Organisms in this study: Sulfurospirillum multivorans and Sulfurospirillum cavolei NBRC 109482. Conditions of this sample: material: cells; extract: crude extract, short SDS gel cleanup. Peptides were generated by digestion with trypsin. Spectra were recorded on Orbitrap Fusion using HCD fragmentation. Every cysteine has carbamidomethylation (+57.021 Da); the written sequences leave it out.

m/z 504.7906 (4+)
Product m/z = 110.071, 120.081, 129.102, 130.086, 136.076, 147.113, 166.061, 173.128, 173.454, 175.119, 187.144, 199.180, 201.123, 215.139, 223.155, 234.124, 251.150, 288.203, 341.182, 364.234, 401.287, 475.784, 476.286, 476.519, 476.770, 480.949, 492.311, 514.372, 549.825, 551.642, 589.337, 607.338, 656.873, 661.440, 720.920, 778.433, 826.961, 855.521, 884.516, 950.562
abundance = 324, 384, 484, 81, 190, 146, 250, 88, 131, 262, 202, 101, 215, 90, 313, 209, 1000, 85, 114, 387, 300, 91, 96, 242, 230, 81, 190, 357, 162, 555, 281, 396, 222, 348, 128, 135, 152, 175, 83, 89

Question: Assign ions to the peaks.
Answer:
y1 +R 175.119
y2 +L 288.203
y3 +I 401.287
y4 +I 514.372
y5 +F 661.440
y7 +GH 855.521
y8++ +K 492.311
y9++ +D 549.825
y10++ +D 607.338
y11++ +V 656.873
y12++ +K 720.920
y12+++ 480.949
y13++ +D 778.433
y14++ +P 826.961
y14+++ 551.642
y15+++ +L 589.337
y16++++ +H 476.519
b2 +LH 251.150
b3 +L 364.234
a2 223.155
int(PDK) 341.182
immonium H 110.071
immonium F 120.081
y16++++ 13C 476.770

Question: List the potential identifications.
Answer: LHLPDKVDDKGHFIILR
ID confidence: 0.99